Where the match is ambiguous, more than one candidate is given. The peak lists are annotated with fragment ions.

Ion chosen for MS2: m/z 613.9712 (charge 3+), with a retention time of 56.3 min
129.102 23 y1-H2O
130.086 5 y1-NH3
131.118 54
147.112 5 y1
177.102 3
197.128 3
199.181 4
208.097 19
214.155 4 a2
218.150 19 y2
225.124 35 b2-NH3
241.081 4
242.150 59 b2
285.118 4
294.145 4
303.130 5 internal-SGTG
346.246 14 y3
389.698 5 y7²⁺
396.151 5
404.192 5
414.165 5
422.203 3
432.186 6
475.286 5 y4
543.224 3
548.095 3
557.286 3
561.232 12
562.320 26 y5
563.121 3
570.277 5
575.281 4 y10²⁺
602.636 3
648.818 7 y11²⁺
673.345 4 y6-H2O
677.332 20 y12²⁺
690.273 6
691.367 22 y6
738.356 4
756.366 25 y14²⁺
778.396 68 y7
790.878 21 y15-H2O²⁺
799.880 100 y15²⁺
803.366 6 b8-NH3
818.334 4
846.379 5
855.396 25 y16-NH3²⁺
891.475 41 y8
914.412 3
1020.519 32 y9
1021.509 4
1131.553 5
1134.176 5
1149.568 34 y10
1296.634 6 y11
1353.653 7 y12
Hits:
1) LQSGTGFEELSESEKAK - near certain, 99%
Calculated monoisotopic mass: 1838.8898 Da
Intensity explained: 77%
Backbone bonds with an ion: 14 of 16
Species: Bacillus subtilis
Measured neutral mass: 1838.892 Da

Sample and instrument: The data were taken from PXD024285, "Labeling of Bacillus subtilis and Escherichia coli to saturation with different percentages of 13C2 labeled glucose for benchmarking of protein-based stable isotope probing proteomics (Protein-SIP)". Species in the dataset: Escherichia coli and Bacillus subtilis subsp. subtilis 6051-HGW. Sample details: strain: ATCC 6051; material: cells; medium: Bacillus minimal medium with glucose; treatment: glucose-2-13C labeling; dose: 0% 13C2 glucose (natural abundance). Digestion protease: trypsin. MS instrument: Q Exactive Plus | fragmentation: HCD.